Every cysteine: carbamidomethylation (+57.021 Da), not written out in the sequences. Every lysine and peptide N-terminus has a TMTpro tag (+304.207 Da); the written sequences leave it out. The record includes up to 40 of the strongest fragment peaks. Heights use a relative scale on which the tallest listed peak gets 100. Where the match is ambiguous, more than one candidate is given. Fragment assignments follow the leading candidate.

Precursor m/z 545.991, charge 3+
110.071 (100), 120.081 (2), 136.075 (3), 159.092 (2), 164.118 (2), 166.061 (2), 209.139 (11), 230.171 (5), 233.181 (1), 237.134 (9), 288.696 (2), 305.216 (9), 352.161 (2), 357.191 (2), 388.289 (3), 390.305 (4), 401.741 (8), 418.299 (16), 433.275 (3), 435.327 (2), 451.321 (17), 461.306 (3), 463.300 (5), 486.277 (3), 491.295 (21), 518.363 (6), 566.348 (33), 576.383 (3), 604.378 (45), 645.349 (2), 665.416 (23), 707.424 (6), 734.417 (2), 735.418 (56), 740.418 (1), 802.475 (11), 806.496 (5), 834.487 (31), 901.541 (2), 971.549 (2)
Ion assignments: y1 +K 451.321, y2 +D 566.348, y3 +V 665.416, y4 +H 802.475, y4(2+) 401.741, y5 +V 901.541, b1 +W 491.295, b2 +L 604.378, b3 +M 735.418, b4 +V 834.487, b5 +H 971.549, b5(2+) 486.277, a1 463.300, a2 576.383, a3 707.424, a4 806.496, internal-VH-CO 209.139, internal-VH 237.134, internal-HVD 352.161, immonium H 110.071, immonium W 159.092, tag ion 305.216
Assignment: WLMVHVDK - firm
Modified residues: only the fixed ones | Chemical formula: C64[13C]14H124N14[15N]4O17S | Calculated mass: 1634.9464 Da | Bond coverage: 7 of 7 | Species: Homo sapiens

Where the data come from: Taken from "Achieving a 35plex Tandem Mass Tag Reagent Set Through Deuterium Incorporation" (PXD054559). This sample is of Homo sapiens origin. Sample conditions: material: cells. Protein digestion was performed with trypsin. Fragmentation | HCD.